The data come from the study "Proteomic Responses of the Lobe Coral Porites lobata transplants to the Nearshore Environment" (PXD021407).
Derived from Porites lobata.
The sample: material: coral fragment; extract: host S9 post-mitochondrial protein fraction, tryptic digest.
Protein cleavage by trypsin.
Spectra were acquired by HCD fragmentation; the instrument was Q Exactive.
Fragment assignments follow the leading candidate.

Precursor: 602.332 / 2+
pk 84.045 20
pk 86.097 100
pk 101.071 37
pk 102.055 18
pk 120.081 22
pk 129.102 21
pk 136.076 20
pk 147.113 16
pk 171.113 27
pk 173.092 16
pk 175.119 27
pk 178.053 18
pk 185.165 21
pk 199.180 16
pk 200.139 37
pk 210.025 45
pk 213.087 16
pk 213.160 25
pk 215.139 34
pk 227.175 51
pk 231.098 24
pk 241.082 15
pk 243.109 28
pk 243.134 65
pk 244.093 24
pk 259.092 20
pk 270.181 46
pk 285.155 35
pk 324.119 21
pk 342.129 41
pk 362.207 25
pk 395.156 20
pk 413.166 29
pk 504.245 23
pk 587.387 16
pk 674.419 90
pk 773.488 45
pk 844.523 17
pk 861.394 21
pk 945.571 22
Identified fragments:
mz,ion
84.045,Imm-E-H2O
86.097,Imm-L/I
102.055,a1
175.119,y1
231.098,a2
241.082,b2-H2O
259.092,b2
342.129,b3-H2O
413.166,b4-H2O
587.387,y5
674.419,y6
773.488,y7
844.523,y8
945.571,y9
Suggested sequence: EETAVSTVVIR (99%)
Mods: none
Chemical formula: C51H90N14O19
Calculated monoisotopic mass: 1202.6507 Da
Backbone bonds with an ion: 6 of 10